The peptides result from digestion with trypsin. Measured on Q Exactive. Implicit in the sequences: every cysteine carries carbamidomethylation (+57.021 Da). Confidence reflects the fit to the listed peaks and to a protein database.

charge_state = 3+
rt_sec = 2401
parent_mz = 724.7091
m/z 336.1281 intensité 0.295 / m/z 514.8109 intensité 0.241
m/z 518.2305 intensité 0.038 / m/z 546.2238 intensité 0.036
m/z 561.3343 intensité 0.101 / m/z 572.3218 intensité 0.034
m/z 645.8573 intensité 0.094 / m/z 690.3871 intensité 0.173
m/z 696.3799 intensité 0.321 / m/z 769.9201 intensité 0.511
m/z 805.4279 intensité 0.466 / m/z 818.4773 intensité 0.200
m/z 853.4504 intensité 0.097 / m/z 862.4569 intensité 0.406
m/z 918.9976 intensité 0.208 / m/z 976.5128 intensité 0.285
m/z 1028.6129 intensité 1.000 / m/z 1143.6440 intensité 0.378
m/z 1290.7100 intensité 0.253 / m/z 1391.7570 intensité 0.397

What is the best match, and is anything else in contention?
GYDLNAFTFDPIKESIVSR (very strong)

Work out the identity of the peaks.
561.33 = y5 | 690.39 = y6 | 818.48 = y7 | 1028.61 = y9 | 514.81 = y9^2 | 1143.64 = y10 | 572.32 = y10^2 | 1290.71 = y11 | 645.86 = y11^2 | 1391.76 = y12 | 696.38 = y12^2 | 769.92 = y13^2 | 805.43 = y14^2 | 862.46 = y15^2 | 919.00 = y16^2 | 976.51 = y17^2 | 853.45 = y15-18^2 | 546.22 = b5-17